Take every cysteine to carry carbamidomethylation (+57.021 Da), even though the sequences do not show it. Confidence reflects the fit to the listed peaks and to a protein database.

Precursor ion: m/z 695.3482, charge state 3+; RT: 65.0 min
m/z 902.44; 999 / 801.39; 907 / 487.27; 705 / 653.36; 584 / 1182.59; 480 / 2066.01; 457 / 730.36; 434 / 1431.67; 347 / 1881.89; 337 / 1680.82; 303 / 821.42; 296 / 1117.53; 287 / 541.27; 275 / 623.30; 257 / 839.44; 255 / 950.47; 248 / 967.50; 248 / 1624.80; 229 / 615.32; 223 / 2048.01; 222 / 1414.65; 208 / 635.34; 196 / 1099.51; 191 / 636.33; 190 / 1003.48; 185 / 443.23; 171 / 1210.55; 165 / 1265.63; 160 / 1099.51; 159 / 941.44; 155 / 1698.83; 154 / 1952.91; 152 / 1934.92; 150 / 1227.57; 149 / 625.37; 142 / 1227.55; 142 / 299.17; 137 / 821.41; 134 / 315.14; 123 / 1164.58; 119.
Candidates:
1. IANSGPLWQNTTADQPGWK (99%)
Modifications: none; Calculated mass: 2083.0123 Da; Matched intensity: 83%; Bonds covered: 13 of 18; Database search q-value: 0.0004; Source protein: Tail fiber protein (A0A6M4B7C7); Location: 484-502; Measured neutral mass: 2083.023 Da; Termini: one end was not made by the enzyme; Order taken from the database: I1-A2, P6-L7, P16-K19
Ion assignments: 487.27 (y4); 615.32 (y5); 730.36 (y6); 801.39 (y7); 902.44 (y8); 1003.48 (y9); 1117.53 (y10); 623.30 (y11(2+)); 1431.67 (y12); 821.41 (y14(2+)); 1698.83 (y15); 950.47 (y17(2+)); 299.17 (b3); 443.23 (b5); 653.36 (b7); 839.44 (b8); 967.50 (b9); 1182.59 (b11); 1099.51 (y10-H2O); 1227.57 (y11-H2O); 1414.65 (y12-NH3); 1624.80 (y14-NH3); 1680.82 (y15-H2O); 1881.89 (y17-H2O); 941.44 (y17-H2O(2+)); 1952.91 (y18-H2O); 635.34 (b7-H2O); 636.33 (b7-NH3); 1164.58 (b11-H2O); 1265.63 (b12-H2O); 625.37 (a7); 315.14 (int(WQ))

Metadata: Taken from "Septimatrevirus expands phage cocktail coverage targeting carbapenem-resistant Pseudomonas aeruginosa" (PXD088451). Proteins were cut into peptides with trypsin. The experiment used timsTOF HT as its mass spectrometer.